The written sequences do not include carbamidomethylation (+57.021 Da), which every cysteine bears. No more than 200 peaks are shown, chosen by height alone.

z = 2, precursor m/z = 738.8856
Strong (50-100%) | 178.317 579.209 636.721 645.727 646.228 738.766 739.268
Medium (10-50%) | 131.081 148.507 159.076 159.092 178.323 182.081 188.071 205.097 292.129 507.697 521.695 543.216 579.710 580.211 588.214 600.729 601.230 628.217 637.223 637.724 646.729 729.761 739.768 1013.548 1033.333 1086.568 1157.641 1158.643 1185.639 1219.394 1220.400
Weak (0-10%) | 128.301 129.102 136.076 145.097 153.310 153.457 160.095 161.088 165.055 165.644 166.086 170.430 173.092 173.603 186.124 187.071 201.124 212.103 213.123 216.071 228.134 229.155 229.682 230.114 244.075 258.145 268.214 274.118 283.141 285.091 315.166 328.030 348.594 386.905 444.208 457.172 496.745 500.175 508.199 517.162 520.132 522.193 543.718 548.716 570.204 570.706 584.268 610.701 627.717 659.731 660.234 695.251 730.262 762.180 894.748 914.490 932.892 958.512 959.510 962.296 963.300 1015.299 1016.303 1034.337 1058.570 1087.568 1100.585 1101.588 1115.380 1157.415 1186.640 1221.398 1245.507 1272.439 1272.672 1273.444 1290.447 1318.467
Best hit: ATGFSPRQIQVSW [confident]
Mods: none; Monoisotopic mass: 1475.7521 Da; Precursor error: +3.1 ppm; Intensity explained: 15%; Backbone bonds with an ion: 8 of 12; Protein match: Immunoglobulin heavy constant mu (IGHM, P01871); Residues: 136-148; Precursor neutral mass: 1475.757 Da; Specificity: one end was not made by the enzyme; Residues the ladder does not order: A1-T2, P6-I9
Fragment ions:
ion	m/z
a2	145.097
imm. W	159.092
imm. W iso1	160.095
b2	173.092
y1	205.097
b3-H2O	212.103
b3	230.114
y2-H2O	274.118
y2	292.129
b9	958.512
b9 iso1	959.510
y8	1013.548
a10	1058.570
b10	1086.568
b10 iso1	1087.568
y9	1100.585
y9 iso1	1101.588
a11	1157.641
a11 iso1	1158.643
b11	1185.639
b11 iso1	1186.640
b12	1272.672

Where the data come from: Derived from Homo sapiens. Experimental condition: method: Orbitrap Fusion Lumos, chymotrypsin digest, EThcD. Digestion: chymotrypsin. Peptides were fragmented with HCD.